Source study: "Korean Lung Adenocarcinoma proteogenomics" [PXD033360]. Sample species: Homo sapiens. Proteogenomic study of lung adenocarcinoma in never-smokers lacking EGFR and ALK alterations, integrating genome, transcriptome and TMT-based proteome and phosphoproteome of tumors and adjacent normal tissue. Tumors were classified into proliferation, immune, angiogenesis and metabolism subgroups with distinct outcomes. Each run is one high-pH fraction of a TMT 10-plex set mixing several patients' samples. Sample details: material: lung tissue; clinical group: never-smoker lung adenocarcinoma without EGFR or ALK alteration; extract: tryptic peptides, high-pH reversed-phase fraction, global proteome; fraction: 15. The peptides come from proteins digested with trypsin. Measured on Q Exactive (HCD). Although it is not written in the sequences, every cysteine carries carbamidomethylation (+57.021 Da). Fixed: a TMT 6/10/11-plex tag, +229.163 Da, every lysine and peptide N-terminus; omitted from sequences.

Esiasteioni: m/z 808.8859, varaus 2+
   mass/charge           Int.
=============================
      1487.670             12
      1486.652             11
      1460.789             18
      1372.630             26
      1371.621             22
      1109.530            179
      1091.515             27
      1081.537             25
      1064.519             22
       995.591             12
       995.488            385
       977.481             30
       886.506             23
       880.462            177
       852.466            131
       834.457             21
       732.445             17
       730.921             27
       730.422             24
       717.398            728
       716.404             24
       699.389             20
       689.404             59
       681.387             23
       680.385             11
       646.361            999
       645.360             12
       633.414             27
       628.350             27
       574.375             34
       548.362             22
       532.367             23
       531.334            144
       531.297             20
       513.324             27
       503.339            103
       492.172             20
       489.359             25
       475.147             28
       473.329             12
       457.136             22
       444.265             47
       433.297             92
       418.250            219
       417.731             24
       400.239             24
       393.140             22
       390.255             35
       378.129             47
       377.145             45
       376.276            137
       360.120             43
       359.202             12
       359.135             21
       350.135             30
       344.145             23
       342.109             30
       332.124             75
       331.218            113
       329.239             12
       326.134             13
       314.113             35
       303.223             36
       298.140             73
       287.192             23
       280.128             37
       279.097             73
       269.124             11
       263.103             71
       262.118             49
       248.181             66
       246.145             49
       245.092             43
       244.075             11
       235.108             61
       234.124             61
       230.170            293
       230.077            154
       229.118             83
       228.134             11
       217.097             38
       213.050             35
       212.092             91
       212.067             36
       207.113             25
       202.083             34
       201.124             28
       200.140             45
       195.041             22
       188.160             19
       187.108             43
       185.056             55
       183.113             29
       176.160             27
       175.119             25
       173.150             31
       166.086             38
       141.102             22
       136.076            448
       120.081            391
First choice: TSIDAYDNFDNI (secure)
Calculated monoisotopic mass: 1615.7569 Da; Matched intensity: 75%; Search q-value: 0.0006; Protein: Clathrin heavy chain 1 (CLTC, Q00610); Residues: 1482-1493; Cleavage: one end was not made by the enzyme
Peak annotations: 246.145 y2; 331.218 b1; 418.250 b2; 531.334 b3; 646.361 b4; 717.398 b5; 880.462 b6; 995.488 b7; 1109.530 b8; 1371.621 b10; 228.134 y2-H2O; 229.118 y2-NH3; 344.145 y3-NH3; 400.239 b2-H2O; 513.324 b3-H2O; 628.350 b4-H2O; 699.389 b5-H2O; 977.481 b7-H2O; 1091.515 b8-H2O; 303.223 a1; 390.255 a2; 503.339 a3; 689.404 a5; 852.466 a6; 1081.537 a8; 183.113 internal-SI-H2O; 201.124 internal-SI; 202.083 internal-DN-CO; 207.113 internal-AY-CO; 230.077 internal-DN; 234.124 internal-NF-CO; 235.108 internal-AY; 262.118 internal-NF; 263.103 internal-FD; 279.097 internal-YD; 350.135 internal-DAY; 377.145 internal-DNF; 393.140 internal-YDN; 492.172 internal-DNFD; 120.081 F immonium; 136.076 Y immonium; 230.170 tag ion; 1372.630 b10 13C